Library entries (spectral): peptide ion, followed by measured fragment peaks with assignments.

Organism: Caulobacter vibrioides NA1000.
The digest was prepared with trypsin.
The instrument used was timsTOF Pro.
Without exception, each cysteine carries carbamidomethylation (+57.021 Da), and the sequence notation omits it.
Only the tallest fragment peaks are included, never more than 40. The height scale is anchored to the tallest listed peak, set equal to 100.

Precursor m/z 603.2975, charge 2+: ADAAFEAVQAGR
<peaks>
• 249.121 [12]
• 258.110 [28] (b3+)
• 298.103 [7]
• 329.146 [13] (b4+)
• 334.141 [12]
• 361.190 [7]
• 430.188 [10]
• 431.237 [26] (y4+)
• 448.221 [14] (a5+)
• 458.193 [9]
• 475.238 [11]
• 476.208 [10] (b5+)
• 510.259 [8] (y10++)
• 512.750 [7]
• 529.187 [7]
• 530.302 [55] (y5+)
• 530.327 [8]
• 559.211 [13]
• 559.261 [7] (y11-NH3++)
• 573.241 [8]
• 575.298 [8]
• 580.713 [12]
• 599.276 [11]
• 601.339 [84] (y6+)
• 676.298 [21] (b7+)
• 676.352 [16]
• 685.356 [7]
• 729.314 [7]
• 730.380 [100] (y7+)
• 779.389 [15]
• 790.443 [17]
• 855.407 [8]
• 877.454 [91] (y8+)
• 919.410 [8]
• 948.495 [26] (y9+)
• 1006.474 [12]
• 1019.529 [7] (y10+)
• 1205.609 [12]
• 1206.522 [12]
• 1209.503 [24]
</peaks>
Match confidence: 0.99

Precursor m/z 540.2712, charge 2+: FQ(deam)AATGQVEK
<peaks>
• 249.120 [7] (a2+)
• 276.150 [5]
• 277.117 [18] (b2+)
• 348.156 [6] (b3+)
• 364.696 [5]
• 371.691 [5]
• 375.222 [10] (y3+)
• 397.641 [4]
• 417.223 [5]
• 432.195 [4]
• 457.877 [7]
• 472.725 [4]
• 498.271 [8]
• 523.721 [5]
• 528.279 [5]
• 529.292 [4]
• 531.266 [16] (precursor-H2O++)
• 533.237 [4]
• 542.229 [8]
• 542.263 [5]
• 542.314 [8]
• 560.303 [30] (y5+)
• 608.321 [4]
• 621.250 [5]
• 639.302 [4]
• 643.339 [6] (y6-H2O+)
• 657.325 [5]
• 661.351 [47] (y6+)
• 703.359 [4]
• 711.378 [7]
• 732.388 [50] (y7+)
• 732.408 [5]
• 785.409 [8] (y8-H2O+)
• 786.419 [9]
• 803.427 [100] (y8+)
• 804.400 [5]
• 882.427 [11]
• 894.383 [5]
• 913.452 [9]
• 932.477 [20] (y9+)
</peaks>
Match confidence: 0.99